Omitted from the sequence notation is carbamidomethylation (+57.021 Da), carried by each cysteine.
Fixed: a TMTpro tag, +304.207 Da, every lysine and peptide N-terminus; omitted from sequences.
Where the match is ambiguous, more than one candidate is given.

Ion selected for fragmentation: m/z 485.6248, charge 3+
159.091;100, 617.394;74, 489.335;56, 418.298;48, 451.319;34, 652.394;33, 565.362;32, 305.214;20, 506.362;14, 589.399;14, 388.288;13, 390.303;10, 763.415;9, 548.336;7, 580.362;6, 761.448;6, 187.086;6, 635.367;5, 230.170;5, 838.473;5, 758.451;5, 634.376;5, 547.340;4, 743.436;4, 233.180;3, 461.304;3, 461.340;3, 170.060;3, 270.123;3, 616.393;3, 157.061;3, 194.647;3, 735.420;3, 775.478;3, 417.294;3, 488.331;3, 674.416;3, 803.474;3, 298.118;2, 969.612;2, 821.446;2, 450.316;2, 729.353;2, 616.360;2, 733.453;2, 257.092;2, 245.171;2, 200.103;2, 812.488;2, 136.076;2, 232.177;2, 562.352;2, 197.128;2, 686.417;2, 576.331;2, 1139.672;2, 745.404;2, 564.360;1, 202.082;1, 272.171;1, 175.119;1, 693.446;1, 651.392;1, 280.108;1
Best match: LAQWSNK - 0.99
Mods: only the fixed ones | Precursor error: -0.9 ppm | Share of listed intensity explained: 75% | Cleavages seen: 6 of 6 | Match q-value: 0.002 | Precursor neutral mass: 1453.853 Da
Fragment matches: 159.091 = imm W, 617.394 = b3, 489.335 = b2, 418.298 = b1, 451.319 = y1, 652.394 = y3, 565.362 = y2, 305.214 = cleaved tag, 589.399 = a3, 390.303 = a1, 548.336 = y2-NH3, 635.367 = y3-NH3, 838.473 = y4, 461.340 = a2, 775.478 = a4, 803.474 = b4, 821.446 = y4-NH3, 200.103 = int(AQ), 202.082 = int(SN)

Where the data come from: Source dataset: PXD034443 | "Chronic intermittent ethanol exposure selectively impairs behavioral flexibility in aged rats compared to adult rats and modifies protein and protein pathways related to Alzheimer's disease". Sample organism: Rattus norvegicus. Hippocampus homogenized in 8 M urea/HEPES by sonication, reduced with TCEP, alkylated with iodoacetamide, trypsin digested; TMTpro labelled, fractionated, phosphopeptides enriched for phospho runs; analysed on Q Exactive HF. Experimental condition: material: hippocampus; time: aged (70 weeks old at start); tmt mix: ethanol gavage and water gavage rats; fraction: 19. Protease used: trypsin. Mass spectrometer: Q Exactive HF.